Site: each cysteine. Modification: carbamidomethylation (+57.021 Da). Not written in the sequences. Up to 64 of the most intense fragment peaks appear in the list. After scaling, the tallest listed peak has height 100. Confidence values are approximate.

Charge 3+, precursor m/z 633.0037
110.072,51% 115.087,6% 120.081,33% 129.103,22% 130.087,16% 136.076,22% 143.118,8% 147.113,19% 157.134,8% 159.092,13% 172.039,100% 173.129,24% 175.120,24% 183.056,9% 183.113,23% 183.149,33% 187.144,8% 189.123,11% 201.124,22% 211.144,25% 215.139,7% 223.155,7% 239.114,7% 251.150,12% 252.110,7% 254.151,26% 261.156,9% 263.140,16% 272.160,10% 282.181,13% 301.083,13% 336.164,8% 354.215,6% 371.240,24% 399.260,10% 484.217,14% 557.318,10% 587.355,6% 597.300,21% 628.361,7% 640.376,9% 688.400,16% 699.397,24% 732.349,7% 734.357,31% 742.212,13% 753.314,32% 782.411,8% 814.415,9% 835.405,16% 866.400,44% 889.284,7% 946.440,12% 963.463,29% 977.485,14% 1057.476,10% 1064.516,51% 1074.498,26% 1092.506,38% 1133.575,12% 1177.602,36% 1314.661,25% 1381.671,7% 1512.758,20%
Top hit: ISALPTHLSYDAAWPVR
Match confidence: 0.99
PTMs: none | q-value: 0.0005 | Measured neutral mass: 1895.989 Da
Fragment assignments:
imm(H): 110.07
y9: 1064.52
y10: 1177.60
b3-H2O: 254.15
y11: 1314.66
y1: 175.12
a2: 173.13
y3: 371.24
y6: 699.40
b2-H2O: 183.11
imm(Y): 136.08
b2: 201.12
y13: 1512.76
y8: 977.49
imm(W): 159.09
int(ALP): 282.18
b3: 272.16
y4: 557.32
y7: 814.42
int(PTH): 336.16
y5: 628.36
y3-NH3: 354.22

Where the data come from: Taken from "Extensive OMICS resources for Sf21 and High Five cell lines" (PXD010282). Species listed for the study: Spodoptera frugiperda and Trichoplusia ni. Sample conditions: strain: Sf21; material: cells; extract: tryptic peptides, high pH reversed-phase prefractionated; method: MaxQuant Andromeda peak list, HCD FTMS. Proteins were digested with trypsin. Peaks come from MaxQuant's processed lists, in which most multiply charged fragments are given as 1+.